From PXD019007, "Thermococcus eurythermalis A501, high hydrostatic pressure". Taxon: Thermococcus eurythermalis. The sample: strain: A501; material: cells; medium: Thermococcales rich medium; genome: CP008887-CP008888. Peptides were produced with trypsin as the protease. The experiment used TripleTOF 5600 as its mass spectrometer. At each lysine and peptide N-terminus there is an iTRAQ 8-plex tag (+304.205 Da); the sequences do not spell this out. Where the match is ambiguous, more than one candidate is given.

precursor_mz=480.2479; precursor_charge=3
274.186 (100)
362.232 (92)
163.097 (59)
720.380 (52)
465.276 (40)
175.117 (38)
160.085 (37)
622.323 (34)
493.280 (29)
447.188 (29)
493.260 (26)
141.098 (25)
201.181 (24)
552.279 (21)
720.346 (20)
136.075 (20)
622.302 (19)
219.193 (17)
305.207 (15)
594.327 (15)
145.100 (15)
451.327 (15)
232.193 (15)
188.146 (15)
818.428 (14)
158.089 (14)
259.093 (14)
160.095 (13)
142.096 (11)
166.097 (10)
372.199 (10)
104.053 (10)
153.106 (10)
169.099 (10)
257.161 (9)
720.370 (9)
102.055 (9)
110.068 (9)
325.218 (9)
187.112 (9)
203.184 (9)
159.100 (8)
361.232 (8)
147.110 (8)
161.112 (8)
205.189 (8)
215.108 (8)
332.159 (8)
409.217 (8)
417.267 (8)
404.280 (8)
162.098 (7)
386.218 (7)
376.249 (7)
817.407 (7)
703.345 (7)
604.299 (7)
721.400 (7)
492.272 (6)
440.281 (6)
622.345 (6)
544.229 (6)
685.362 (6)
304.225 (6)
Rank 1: GMEPPAYDVR (confidence 0.99)
Explained intensity: 44%
Backbone bonds with an ion: 7 of 9
Protein: Aldehyde:ferredoxin oxidoreductase (TEU_10675, A0A097QWD5)
Protein positions: 438-447
Species: Thermococcus eurythermalis
Precursor neutral mass: 1437.722 Da
Stretches of unproven order: P5-A6, Y7-D8
Identified fragments: 102.055 -> imm. E; 104.053 -> imm. M; 136.075 -> imm. Y; 175.117 -> y1; 257.161 -> y2-NH3; 274.186 -> y2; 332.159 -> internal PAY; 362.232 -> b1; 409.217 -> y7(2+); 447.188 -> internal PAYD; 465.276 -> a2; 493.280 -> b2; 552.279 -> y4; 594.327 -> a3; 604.299 -> b3-H2O; 622.323 -> b3; 703.345 -> y6-NH3; 720.370 -> y6; 817.407 -> y7